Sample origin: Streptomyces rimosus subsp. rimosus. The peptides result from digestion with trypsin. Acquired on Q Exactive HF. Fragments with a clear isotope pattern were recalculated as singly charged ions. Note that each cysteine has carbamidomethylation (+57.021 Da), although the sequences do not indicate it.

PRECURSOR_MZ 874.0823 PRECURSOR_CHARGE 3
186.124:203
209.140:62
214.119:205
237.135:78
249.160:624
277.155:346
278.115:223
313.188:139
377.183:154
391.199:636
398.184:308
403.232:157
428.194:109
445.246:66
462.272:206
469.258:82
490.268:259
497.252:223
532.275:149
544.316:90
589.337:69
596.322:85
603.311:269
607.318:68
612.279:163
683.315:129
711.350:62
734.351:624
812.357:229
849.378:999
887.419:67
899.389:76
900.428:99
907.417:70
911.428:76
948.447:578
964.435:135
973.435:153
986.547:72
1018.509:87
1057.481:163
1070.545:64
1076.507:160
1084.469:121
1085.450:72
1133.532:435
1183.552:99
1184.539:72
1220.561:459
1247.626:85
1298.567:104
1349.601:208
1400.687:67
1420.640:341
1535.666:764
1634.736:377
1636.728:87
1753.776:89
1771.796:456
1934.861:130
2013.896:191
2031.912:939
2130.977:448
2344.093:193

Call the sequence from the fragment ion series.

Precursor: m/z 874.0823; charge: 3+; neutral mass: 2619.225 Da.

The y ions, taken from the C-terminus, build up from water plus a proton (19.018):
y ion 403.232: +384.214 = an unread stretch
y ion 532.275: +129.043 = E
y ion 603.311: +71.036 = A
y ion 734.351: +131.040 = M
y ion 849.378: +115.027 = D
y ion 948.447: +99.069 = V
y ion 1076.507: +128.060 = Q
y ion 1133.532: +57.025 = G
y ion 1220.561: +87.029 = S
y ion 1349.601: +129.040 = E
y ion 1420.640: +71.039 = A
y ion 1535.666: +115.026 = D
y ion 1634.736: +99.070 = V
y ion 1771.796: +137.060 = H
y ion 1934.861: +163.065 = Y
y ion 2031.912: +97.051 = P
y ion 2130.977: +99.065 = V
y ion 2344.093: +213.116 = perhaps G + R, or N + V (order unknown)
The last y ion falls 276.14 short of MH+, which corresponds to perhaps L/I + Y (order unknown)

b ladder, read from the N-terminal end, beginning with a proton (1.007):
b2 277.155: +276.148 = perhaps L/I + Y (order unknown)
b3 391.199: +114.044 = N
b4 490.268: +99.069 = V
b5 589.337: +99.069 = V
b ion 1400.687: +811.350 = an unread stretch

So far the sequence reads {276.148}NVVPYHVDAESGQVDMAE{384.214}, with masses in place of the unread parts.

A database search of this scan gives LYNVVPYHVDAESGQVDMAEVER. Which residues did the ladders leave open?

The gap of 276.148 is LY, calculated 276.147.
The gap of 384.214 is VER, calculated 384.212.
The peptide's calculated mass is 2619.228 Da.

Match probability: 99%
Peak assignments:
- 186.124: internal NV-CO
- 209.140: internal HV-CO
- 214.119: internal NV
- 237.135: internal HV
- 249.160: a2
- 277.155: b2
- 278.115: internal YN
- 313.188: internal NVV
- 377.183: internal YNV
- 391.199: b3
- 398.184: internal PYH
- 403.232: y3
- 462.272: a4
- 490.268: b4
- 497.252: internal VPYH
- 532.275: y4
- 589.337: b5
- 603.311: y5
- 612.279: internal PYHVD
- 683.315: internal PYHVDA
- 734.351: y6
- 849.378: y7
- 948.447: y8
- 1057.481: y19-NH3^2
- 1076.507: y9
- 1133.532: y10
- 1220.561: y11
- 1349.601: y12
- 1400.687: b12
- 1420.640: y13
- 1535.666: y14
- 1634.736: y15
- 1753.776: y16-H2O
- 1771.796: y16
- 1934.861: y17
- 2013.896: y18-H2O
- 2031.912: y18
- 2130.977: y19
- 2344.093: y21